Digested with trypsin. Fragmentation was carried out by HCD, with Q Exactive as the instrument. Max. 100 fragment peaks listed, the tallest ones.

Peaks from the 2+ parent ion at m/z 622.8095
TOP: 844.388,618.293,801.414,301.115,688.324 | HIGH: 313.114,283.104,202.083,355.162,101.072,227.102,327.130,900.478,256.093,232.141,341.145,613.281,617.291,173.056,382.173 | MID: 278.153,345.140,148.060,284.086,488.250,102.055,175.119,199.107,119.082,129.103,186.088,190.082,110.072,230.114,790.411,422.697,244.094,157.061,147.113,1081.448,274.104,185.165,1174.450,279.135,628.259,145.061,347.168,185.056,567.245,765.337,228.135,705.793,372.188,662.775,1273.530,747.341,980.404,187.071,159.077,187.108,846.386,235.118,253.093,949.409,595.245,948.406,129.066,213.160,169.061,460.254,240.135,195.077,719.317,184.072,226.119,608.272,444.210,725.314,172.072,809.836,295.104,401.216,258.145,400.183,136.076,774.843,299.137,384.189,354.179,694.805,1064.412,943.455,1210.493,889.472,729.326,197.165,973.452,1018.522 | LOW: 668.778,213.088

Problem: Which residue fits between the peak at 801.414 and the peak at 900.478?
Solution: The two peaks differ by 99.064; this matches valine (V), residue mass 99.068.

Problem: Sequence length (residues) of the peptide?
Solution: Length: 12 residues.

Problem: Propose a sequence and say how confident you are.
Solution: ADSAVLAESPER
P(correct): 0.99

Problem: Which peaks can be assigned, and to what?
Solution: y1 175.119 | y3 401.216 | y4 488.250 | y5 617.291 | y6 688.324 | y7 801.414 | y8 900.478 | b2 187.071 | b3 274.104 | b4 345.140 | b5 444.210 | y3-NH3 384.189 | b2-H2O 169.061 | b3-H2O 256.093 | b4-H2O 327.130 | a2 159.077 | SAV-H2O internal 240.135 | SAV internal 258.145 | immonium E 102.055

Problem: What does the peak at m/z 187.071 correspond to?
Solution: The signal at m/z 187.071 is annotated b2: the first 2 residues (AD), charge 1+.

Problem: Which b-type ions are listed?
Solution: b2, b3, b4 and b5.

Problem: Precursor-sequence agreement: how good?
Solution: Taking 622.8095 as the calculated m/z, the error equals 0.0 ppm.